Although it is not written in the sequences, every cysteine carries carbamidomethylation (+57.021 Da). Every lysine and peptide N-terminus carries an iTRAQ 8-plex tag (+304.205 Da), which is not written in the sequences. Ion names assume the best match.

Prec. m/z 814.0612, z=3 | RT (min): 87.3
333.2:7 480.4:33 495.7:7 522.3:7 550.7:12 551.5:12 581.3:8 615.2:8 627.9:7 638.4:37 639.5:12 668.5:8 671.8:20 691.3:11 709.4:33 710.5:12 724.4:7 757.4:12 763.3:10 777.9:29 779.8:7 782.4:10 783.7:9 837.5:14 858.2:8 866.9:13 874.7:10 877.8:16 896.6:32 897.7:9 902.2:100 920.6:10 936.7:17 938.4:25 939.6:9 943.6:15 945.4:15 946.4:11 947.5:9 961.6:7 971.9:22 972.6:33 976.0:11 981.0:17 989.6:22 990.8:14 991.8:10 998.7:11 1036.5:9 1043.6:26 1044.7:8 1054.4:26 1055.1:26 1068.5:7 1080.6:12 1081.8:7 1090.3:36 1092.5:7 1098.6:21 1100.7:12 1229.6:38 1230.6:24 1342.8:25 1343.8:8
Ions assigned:
y3 +ASR 333.2
y4 +F 480.4
y5 +A 551.5
y6 +S 638.4
y7 +A 709.4
y8 +Q 837.5
y9 +T 938.4
y10 +C 1098.6
b3 +YAE 668.5
b5 +DI 896.6
b6 +F 1043.6
b7 +G 1100.7
b8 +E 1229.6
b9 +I 1342.8
b9^2 671.8
b13^2 902.2
b14^2 +S 945.4
b15^2 +A 981.0
b16^2 +F 1054.4
b17^2 +A 1090.3
b14-H2O^2 936.7
y6 iso1 639.5
y7 iso1 710.5
b5 iso1 897.7
b6 iso1 1044.7
b8 iso1 1230.6
b9 iso1 1343.8
Match: YAEDIFGEICTQASAFASR
Chance of being right: 99%
Alternatives: none found
Calculated mass: 2439.1683 Da
Mass error: -2.7 ppm
Explained intensity: 59%
Bond coverage: 14 of 18
Observed mass: 2439.162 Da

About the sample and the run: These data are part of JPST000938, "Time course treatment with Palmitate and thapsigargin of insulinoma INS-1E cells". The biological material was derived from Rattus rattus. The sample: material: INS-1E insulinoma cells; strain: INS-1E. Cleavage enzyme: trypsin. Acquisition: CID on LTQ Orbitrap Velos. The fragment scans are low resolution (about ±0.5 m/z).